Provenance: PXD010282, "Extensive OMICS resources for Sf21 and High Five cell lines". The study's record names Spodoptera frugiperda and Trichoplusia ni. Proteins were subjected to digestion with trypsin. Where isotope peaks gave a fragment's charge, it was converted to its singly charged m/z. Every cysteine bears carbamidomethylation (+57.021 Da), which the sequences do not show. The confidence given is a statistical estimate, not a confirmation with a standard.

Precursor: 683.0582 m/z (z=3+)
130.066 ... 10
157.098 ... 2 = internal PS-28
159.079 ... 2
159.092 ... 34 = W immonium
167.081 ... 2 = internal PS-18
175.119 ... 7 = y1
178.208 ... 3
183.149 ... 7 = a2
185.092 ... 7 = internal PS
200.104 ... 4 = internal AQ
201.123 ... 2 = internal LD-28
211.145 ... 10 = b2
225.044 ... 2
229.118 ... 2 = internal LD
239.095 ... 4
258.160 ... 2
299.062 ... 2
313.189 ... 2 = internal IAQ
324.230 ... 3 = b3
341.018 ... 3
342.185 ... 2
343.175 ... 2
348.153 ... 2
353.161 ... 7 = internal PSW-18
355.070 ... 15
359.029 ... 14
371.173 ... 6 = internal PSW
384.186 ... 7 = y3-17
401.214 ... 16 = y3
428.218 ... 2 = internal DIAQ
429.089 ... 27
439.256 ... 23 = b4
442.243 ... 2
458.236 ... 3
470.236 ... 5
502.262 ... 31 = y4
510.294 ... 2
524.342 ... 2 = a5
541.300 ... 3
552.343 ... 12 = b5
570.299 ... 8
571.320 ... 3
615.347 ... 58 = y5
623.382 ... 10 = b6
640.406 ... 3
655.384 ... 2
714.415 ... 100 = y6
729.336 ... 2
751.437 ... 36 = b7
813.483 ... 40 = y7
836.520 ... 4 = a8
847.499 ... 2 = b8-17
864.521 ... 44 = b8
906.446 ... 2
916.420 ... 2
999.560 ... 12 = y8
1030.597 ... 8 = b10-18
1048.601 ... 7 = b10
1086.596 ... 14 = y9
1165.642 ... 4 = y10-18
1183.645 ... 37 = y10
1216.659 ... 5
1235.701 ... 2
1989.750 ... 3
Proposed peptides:
- PLLDIAQLPSWVVITPER (confident)
Mods: none
Theoretical neutral mass: 2046.1514 Da
Mass error: +0.7 ppm
Bond coverage: 15 of 17
Source protein: Piwi-like protein Siwi (LOC113497222, A0A7E5VWI4)
Residues: 527-544
Protein's organism: Trichoplusia ni
Neutral mass: 2046.153 Da
Order not fixed by the main ion series: P1-L2, P16-E17